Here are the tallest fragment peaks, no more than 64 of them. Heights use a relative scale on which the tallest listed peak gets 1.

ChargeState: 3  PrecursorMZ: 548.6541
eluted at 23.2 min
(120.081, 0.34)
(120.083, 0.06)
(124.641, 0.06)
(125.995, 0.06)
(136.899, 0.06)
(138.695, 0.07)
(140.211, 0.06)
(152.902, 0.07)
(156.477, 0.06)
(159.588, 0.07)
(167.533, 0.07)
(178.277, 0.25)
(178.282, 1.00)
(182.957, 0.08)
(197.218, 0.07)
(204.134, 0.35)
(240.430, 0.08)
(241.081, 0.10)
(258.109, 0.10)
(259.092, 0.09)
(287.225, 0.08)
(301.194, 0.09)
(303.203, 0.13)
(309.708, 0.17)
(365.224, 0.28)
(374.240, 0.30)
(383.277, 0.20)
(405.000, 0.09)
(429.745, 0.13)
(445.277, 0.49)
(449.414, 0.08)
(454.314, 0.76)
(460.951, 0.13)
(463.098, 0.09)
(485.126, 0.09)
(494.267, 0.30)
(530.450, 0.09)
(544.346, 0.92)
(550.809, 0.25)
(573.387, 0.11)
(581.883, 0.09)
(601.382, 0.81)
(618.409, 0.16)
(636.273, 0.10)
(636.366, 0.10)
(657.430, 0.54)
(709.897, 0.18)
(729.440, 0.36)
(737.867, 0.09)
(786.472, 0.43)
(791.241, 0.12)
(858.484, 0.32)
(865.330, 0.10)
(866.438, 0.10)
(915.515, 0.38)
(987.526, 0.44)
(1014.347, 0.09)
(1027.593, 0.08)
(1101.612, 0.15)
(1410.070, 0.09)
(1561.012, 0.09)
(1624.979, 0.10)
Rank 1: RLIAFQEEIVAAVGK (prob. 99%)
Modified residues: none | Calculated monoisotopic mass: 1642.9406 Da | Error: -0.1 ppm | Share of listed intensity explained: 64% | Cleavages seen: 11 of 14 | Protein's organism: Bacillus subtilis | Neutral mass: 1642.940 Da
Peaks accounted for: y2 +GK (204.13), y3 +V (303.20), y4 +A (374.24), y5 +A (445.28), y6 +V (544.35), y7 +I (657.43), y8 +E (786.47), y9 +E (915.52), b3 +RLI (383.28), b4 +A (454.31), b5 +F (601.38), b5^2+ (301.19), b6 +Q (729.44), b6^2+ (365.22), b7 +E (858.48), b7^2+ (429.75), b8 +E (987.53), b8^2+ (494.27), b9^2+ +I (550.81), a5 (573.39), internal EE-H2O (241.08), internal QE (258.11), internal EE (259.09), immonium F (120.08)

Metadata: Sample organism: Bacillus subtilis subsp. subtilis str. 168. In-cell crosslinking mass spectrometry with the cleavable crosslinker DSSO was used to map protein-protein interactions in Bacillus subtilis. For this dataset the soluble proteome of crosslinked cells was separated by protein size exclusion chromatography into pools, each digested, with crosslinked peptides enriched and fractionated by cation exchange and peptide size exclusion chromatography before LC-MS; results were used to validate AlphaFold-Multimer models. Recorded for this sample: strain: 168; material: cells, soluble proteome; treatment: in-cell crosslinking with DSSO; extract: crosslinked peptides enriched by cation exchange and size exclusion chromatography. The proteins were cleaved with trypsin. The mass spectrometer was Orbitrap Fusion Lumos.